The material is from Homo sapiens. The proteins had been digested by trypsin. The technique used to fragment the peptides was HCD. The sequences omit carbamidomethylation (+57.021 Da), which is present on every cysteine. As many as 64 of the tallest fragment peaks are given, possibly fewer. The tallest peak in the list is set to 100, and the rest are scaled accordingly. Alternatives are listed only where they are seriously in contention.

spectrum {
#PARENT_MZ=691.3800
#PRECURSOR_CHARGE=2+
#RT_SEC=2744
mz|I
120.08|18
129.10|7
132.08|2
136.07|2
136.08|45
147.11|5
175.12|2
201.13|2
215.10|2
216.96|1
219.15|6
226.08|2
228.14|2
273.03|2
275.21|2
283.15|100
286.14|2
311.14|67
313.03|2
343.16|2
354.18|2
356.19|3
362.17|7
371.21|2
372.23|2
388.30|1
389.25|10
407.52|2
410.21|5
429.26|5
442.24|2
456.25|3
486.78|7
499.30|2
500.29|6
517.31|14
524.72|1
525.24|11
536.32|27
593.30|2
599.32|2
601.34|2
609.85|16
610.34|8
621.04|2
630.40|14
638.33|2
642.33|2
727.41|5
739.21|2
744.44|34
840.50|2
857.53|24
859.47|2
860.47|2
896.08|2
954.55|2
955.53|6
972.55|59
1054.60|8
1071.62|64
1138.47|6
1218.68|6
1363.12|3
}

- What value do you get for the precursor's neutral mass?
  Take the m/z, subtract 1.00728, multiply what remains by 2, and you get 1380.745 Da.

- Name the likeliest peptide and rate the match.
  {"YFVDINIQNKK": "secure"}

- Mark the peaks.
  147.11 y1 +K
275.21 y2 +K
389.25 y3 +N
517.31 y4 +Q
630.40 y5 +I
744.44 y6 +N
857.53 y7 +I
429.26 y7++
972.55 y8 +D
486.78 y8++
1071.62 y9 +V
536.32 y9++
1218.68 y10 +F
609.85 y10++
311.14 b2 +YF
410.21 b3 +V
525.24 b4 +D
638.33 b5 +I
129.10 y1-H2O
372.23 y3-NH3
499.30 y4-H2O
500.29 y4-NH3
727.41 y6-NH3
840.50 y7-NH3
954.55 y8-H2O
955.53 y8-NH3
1054.60 y9-NH3
601.34 y10-NH3++
283.15 a2
215.10 VD internal
228.14 IN internal
343.16 DIN internal
356.19 NIQ internal
362.17 FVD internal
371.21 QNK internal
442.24 VDIN internal
456.25 DINI internal
120.08 immonium F
136.08 immonium Y

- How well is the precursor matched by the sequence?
  The m/z should be 691.3774 in theory, so the error is +3.8 ppm.

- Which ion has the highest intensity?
  m/z 283.15 is due to a2, that is, the first 2 residues (YF), charge 1+, minus CO.

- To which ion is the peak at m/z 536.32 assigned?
  Ion: y9++. m/z: 536.32. Corresponds to the last 9 residues (VDINIQNKK), charge 2+.